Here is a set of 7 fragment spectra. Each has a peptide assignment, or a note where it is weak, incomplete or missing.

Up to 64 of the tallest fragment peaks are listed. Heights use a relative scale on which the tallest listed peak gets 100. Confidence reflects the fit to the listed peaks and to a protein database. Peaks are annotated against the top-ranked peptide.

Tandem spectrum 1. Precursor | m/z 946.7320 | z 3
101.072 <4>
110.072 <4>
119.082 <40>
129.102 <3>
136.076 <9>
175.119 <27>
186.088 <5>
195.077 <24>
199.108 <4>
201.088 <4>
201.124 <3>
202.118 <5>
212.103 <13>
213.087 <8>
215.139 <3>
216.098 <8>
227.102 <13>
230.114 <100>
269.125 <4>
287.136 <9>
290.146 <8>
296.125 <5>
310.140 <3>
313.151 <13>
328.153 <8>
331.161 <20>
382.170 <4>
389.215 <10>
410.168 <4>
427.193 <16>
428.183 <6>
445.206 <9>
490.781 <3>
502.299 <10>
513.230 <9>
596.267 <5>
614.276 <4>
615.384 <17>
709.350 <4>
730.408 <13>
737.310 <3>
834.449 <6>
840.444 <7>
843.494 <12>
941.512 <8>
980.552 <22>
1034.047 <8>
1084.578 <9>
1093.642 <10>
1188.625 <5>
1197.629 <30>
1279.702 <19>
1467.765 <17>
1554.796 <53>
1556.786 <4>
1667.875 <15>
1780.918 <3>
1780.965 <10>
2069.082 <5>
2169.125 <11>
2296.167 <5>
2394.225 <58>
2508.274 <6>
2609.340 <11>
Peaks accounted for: y6 (737.310), b2 (201.088), y1-H2O (129.102), y5-NH3++ (296.125), immonium Y (136.076)
Top candidate: AEIEMMDAYDYVVENDNVETAC[+71.0371]DK (confidence 0.60) or something unlisted (confidence 0.40)

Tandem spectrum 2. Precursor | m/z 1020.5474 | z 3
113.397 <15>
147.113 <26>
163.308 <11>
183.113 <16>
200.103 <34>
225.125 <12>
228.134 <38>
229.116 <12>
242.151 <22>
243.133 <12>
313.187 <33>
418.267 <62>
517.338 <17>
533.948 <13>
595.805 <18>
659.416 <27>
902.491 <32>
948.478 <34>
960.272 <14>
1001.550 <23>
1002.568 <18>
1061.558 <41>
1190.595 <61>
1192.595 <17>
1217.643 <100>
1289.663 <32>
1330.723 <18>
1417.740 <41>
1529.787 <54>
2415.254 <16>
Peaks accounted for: y1 (147.113), y4 (418.267), y5 (517.338), y7 (659.416), y9 (902.491), y10 (1001.550), y12 (1217.643), y13 (1330.723), y15 (1529.787), b8 (948.478), b9 (1061.558), b10 (1190.595), b10++ (595.805), b11 (1289.663), b12 (1417.740), b21-NH3++ (1192.595), AQ internal (200.103), IE-H2O internal (225.125), VQ internal (228.134), EV internal (229.116), QL internal (242.151), IE internal (243.133), QLA internal (313.187)
Top candidate: GYRIELSEIEVQLAQLSEVQDAAVTAVK (confidence 0.99)
PTMs: none | Matched intensity: 88% | Bonds covered: 14 of 27 | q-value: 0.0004

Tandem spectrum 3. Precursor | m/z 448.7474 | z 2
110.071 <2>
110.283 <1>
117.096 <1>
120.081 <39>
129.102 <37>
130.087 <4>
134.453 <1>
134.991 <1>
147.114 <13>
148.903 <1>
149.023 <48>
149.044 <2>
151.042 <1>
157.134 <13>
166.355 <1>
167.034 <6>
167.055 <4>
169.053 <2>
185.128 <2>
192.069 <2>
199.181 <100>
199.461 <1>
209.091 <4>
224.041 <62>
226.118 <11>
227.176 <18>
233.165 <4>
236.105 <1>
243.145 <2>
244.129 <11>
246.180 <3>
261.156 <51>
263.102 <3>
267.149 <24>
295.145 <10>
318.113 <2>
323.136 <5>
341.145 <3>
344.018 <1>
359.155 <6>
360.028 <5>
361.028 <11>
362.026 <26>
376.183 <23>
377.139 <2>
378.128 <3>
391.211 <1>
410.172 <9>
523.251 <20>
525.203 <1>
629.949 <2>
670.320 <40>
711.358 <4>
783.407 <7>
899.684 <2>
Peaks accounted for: y1 (147.114), y2 (261.156), y3 (376.183), y4 (523.251), y5 (670.320), y6 (783.407), b2 (227.176), y1-H2O (129.102), y1-NH3 (130.087), y2-H2O (243.145), y2-NH3 (244.129), y3-NH3 (359.155), a2 (199.181), FD internal (263.102), FF-CO internal (267.149), FF internal (295.145), FFD internal (410.172), immonium F (120.081)
Top candidate: IIFFDNK (confidence 0.99)
PTMs: none | Matched intensity: 63% | Bonds covered: 6 of 6 | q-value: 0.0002

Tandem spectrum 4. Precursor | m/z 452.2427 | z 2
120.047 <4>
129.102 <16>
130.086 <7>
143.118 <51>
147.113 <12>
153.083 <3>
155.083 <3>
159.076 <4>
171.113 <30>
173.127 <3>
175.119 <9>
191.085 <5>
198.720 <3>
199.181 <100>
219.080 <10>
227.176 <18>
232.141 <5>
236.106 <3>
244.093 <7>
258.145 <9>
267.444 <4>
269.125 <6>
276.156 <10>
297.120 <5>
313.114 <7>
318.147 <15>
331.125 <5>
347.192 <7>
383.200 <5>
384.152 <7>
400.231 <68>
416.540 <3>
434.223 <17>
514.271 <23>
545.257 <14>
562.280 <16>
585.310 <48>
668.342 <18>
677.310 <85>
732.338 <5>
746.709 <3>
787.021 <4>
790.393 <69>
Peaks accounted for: y1 (147.113), y2 (276.156), y3 (347.192), y4 (434.223), y5 (562.280), y6 (677.310), y7 (790.393), b2 (227.176), y1-H2O (129.102), y1-NH3 (130.086), y2-H2O (258.145), y5-NH3 (545.257), a2 (199.181), SA internal (159.076), DQ internal (244.093), DQS-H2O internal (313.114), DQS internal (331.125)
Top candidate: ILDQSAEK (confidence 0.99)
PTMs: none | Matched intensity: 54% | Bonds covered: 7 of 7 | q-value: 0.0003

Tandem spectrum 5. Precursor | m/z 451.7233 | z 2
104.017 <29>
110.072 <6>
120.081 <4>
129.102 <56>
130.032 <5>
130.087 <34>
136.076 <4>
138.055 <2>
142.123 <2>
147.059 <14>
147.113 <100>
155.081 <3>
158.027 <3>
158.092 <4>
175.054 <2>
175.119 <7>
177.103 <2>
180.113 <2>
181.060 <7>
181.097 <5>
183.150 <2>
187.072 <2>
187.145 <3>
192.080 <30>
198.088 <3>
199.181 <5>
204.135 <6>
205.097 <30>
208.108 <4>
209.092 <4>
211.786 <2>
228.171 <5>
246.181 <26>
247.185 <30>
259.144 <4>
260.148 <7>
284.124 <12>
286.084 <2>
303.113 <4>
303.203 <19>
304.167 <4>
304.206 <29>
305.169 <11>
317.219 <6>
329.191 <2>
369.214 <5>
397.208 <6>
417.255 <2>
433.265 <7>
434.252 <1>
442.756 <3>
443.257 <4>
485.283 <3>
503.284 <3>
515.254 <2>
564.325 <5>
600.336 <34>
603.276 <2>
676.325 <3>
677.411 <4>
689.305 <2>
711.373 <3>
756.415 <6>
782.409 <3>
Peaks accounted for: y1 (147.113), y2 (204.135), y3 (317.219), y5 (503.284), y6 (600.336), b2 (303.113), y1-H2O (129.102), y1-NH3 (130.087), y7-NH3 (711.373), b2-NH3 (286.084), a1 (147.059), PGE internal (284.124), PGEI internal (397.208)
Top candidate: C[+71.0371]QPGEIGK (confidence 0.90)

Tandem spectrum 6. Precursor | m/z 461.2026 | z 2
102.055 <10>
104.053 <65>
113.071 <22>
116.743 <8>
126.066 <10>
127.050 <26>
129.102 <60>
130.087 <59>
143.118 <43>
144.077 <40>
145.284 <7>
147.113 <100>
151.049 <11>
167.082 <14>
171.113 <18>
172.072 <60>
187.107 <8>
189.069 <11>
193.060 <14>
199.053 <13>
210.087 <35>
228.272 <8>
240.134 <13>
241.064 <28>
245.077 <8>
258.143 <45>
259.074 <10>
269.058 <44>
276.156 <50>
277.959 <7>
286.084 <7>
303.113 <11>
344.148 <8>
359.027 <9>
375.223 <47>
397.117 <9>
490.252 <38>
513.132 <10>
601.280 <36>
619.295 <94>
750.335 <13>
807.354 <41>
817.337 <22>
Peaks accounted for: y1 (147.113), y2 (276.156), y3 (375.223), y4 (490.252), y5 (619.295), y6 (750.335), y7 (807.354), b2 (172.072), b3 (303.113), y1-H2O (129.102), y1-NH3 (130.087), y2-H2O (258.143), y5-H2O (601.280), b3-NH3 (286.084), a2 (144.077), GM internal (189.069), ED internal (245.077), EDV internal (344.148), immonium E (102.055), immonium M (104.053)
Top candidate: NGMEDVEK (confidence 0.99)
PTMs: none | Matched intensity: 67% | Bonds covered: 7 of 7 | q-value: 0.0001

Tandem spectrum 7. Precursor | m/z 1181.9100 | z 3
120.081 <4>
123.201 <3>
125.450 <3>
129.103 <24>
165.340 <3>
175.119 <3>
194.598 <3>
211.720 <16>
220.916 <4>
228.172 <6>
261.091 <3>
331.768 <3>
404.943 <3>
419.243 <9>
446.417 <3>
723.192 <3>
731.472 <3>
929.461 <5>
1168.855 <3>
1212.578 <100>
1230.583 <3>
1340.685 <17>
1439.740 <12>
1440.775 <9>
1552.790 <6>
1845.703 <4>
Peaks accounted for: y1 (175.119), y3 (419.243), y10 (1212.578), y11 (1340.685), y12 (1439.740), b2 (261.091), b8 (929.461), b11 (1230.583), VK internal (228.172), immonium F (120.081)
Top candidate: MEALREAQSDVEEGADFLIVKPSLSYMDIMR (confidence 0.90)
PTMs: none | Matched intensity: 64% | Bonds covered: 8 of 30 | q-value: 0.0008

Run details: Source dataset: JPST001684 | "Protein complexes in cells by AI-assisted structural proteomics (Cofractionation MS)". Source species: Bacillus subtilis subsp. subtilis str. 168. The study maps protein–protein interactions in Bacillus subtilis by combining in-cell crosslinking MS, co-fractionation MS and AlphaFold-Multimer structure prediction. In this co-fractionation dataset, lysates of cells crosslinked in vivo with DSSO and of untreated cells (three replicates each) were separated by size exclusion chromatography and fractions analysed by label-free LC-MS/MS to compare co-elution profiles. The protein sample was treated with trypsin for digestion. The instrument in this experiment was Q Exactive.